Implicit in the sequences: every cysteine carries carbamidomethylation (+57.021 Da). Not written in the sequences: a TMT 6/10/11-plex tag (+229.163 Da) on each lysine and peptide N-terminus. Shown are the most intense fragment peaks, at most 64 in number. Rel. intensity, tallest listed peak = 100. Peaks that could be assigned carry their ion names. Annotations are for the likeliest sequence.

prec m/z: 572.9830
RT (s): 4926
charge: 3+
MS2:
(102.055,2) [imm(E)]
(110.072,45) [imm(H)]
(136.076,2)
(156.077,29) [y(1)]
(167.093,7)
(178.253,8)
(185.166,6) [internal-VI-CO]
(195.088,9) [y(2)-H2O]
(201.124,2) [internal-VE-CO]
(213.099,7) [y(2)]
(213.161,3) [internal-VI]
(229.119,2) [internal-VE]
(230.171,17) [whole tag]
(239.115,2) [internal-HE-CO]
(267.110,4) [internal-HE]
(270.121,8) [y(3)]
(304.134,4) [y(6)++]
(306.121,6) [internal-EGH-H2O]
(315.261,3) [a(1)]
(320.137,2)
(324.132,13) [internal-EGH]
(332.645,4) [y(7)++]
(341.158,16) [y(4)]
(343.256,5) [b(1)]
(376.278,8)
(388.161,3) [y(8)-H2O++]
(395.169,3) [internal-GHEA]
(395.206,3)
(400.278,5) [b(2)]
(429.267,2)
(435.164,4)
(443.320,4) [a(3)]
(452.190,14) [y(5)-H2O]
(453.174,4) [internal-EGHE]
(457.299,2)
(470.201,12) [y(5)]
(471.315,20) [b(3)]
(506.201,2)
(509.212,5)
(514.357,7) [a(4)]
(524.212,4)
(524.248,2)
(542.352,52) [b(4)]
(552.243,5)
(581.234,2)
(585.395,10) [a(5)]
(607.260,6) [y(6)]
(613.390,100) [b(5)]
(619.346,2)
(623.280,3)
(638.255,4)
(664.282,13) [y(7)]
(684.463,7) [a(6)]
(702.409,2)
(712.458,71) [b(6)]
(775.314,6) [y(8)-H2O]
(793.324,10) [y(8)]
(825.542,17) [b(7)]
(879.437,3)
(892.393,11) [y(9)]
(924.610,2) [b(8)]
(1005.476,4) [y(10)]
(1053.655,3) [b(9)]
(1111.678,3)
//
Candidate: LGAAAVIVEGHEAGGH 99%
PTMs: only the fixed ones
Precursor mass error: +6.6 ppm
Explained intensity: 88%
Bonds covered: 15 of 15
Species: Desulfitobacterium hafniense
Neutral mass: 1715.927 Da
Peptide ends: one end was not made by the enzyme

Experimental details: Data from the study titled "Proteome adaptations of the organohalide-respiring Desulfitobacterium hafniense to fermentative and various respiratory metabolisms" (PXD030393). The analysed material came from Desulfitobacterium hafniense DCB-2. Sample conditions: strain: DCB-2; material: cells; extract: OFF-Gel peptide fraction; fraction: 05. enzyme=trypsin. Spectra from Orbitrap Fusion Lumos, fragmentation method HCD.